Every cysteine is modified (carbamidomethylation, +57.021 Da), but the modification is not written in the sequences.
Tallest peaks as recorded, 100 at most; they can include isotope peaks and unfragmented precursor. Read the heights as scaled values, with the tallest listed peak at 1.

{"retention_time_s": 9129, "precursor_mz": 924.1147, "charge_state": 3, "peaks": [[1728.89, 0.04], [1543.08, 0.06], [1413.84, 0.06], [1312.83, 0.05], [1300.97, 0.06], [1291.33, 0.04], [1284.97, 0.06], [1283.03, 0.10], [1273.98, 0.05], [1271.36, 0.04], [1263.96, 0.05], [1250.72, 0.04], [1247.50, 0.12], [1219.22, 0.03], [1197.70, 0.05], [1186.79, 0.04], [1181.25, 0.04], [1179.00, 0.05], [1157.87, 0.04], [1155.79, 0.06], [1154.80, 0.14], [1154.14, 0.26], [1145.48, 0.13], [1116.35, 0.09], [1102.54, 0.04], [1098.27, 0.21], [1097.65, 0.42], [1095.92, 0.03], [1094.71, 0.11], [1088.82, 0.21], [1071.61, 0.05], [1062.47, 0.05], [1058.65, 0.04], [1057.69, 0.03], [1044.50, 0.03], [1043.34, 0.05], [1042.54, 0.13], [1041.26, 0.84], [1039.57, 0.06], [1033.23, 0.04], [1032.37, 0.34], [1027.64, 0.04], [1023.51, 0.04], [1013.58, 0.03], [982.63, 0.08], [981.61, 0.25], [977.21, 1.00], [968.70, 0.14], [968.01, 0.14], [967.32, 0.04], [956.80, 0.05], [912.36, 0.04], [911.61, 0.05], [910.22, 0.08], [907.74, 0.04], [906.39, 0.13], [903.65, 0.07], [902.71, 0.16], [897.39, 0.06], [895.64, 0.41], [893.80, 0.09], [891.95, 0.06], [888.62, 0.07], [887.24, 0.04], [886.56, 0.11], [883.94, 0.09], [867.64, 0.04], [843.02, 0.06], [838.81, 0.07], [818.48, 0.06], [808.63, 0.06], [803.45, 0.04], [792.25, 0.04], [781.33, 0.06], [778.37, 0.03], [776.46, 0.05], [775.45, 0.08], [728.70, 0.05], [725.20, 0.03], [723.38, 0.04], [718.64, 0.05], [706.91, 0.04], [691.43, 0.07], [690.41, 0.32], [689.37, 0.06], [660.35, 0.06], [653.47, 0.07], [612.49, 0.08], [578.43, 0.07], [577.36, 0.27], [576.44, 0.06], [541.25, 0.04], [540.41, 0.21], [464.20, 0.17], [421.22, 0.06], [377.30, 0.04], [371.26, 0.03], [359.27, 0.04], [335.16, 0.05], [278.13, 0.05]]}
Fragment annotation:
b2: 278.13
b3: 335.16
y3-H2O: 359.27
y3: 377.30
b4: 464.20
y4: 540.41
y4+i: 541.25
b5: 577.36
y5: 653.47
b6: 690.41
b14^2: 808.63
b7: 818.48
y15-H2O^2: 886.56
y7 or y15^2: 895.64
y16-H2O^2: 968.01
y16^2: 977.21
b8: 981.61
b8+i: 982.63
y17-H2O^2: 1032.37
y17^2: 1041.26
y8: 1042.54
y18-H2O^2: 1088.82
y18^2: 1097.65
b19^2: 1116.35
y19-H2O^2 or y19-NH3^2: 1145.48
y19^2: 1154.14
y21^2: 1247.50
y22^2: 1283.03
b15: 1728.89
Possible peptides:
* (+43.01)-YAGELIQYPFSSSELFNQLYETK, probability 90%
Modified residues: carbamylation on the N-terminus; Molecular formula: C128H184N28O41; Precursor mass error: +1.8 ppm; Share of listed intensity explained: 59%; Bond coverage: 13 of 22; From protein: Bifunctional oligoribonuclease and PAP phosphatase NrnA (nrnA, O34600); Measured neutral mass: 2769.322 Da

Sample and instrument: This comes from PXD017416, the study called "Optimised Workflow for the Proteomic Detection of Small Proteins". Sample organism: Bacillus subtilis subsp. subtilis str. 168. Sample conditions: strain: 168 trp+; material: cells; extract: Lys-C digest; method: LTQ Orbitrap Elite, CID. The spectra were recorded with CID fragmentation. Expect fragment mass errors of up to 0.5 m/z.